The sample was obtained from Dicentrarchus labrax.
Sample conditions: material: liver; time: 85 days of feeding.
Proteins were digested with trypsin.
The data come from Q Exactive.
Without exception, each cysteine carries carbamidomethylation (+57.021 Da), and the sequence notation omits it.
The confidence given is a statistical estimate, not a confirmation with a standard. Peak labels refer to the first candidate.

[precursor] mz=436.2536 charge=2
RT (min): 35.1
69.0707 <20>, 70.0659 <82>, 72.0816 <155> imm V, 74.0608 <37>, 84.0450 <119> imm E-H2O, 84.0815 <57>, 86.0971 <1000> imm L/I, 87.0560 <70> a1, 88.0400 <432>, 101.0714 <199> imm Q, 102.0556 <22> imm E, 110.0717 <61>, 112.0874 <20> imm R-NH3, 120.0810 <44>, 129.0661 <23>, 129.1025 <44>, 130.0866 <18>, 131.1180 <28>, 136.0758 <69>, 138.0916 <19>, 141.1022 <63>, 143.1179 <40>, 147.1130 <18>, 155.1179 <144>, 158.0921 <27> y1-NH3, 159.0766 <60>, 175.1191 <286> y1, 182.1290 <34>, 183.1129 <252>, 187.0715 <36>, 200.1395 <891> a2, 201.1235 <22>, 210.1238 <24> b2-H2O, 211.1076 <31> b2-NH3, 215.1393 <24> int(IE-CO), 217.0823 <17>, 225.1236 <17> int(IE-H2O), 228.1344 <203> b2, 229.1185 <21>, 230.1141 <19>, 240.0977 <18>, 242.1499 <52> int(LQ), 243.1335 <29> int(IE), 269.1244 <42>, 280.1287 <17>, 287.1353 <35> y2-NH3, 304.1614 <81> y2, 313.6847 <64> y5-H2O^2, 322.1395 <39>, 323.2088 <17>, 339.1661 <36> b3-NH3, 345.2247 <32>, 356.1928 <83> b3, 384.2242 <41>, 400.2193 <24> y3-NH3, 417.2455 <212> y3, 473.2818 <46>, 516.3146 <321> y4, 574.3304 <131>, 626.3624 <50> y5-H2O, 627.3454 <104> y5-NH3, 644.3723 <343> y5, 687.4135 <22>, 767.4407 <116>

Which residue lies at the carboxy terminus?
Arginine, i.e. R.

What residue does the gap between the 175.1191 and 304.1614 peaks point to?
The distance between the peaks is 129.0423, which fits the residue mass of glutamate (E), 129.0426.

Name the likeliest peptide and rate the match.
#1 NLQVIER (firm, 99%)

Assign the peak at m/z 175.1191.
m/z 175.1191: y1, the last residue (R), charge 1+.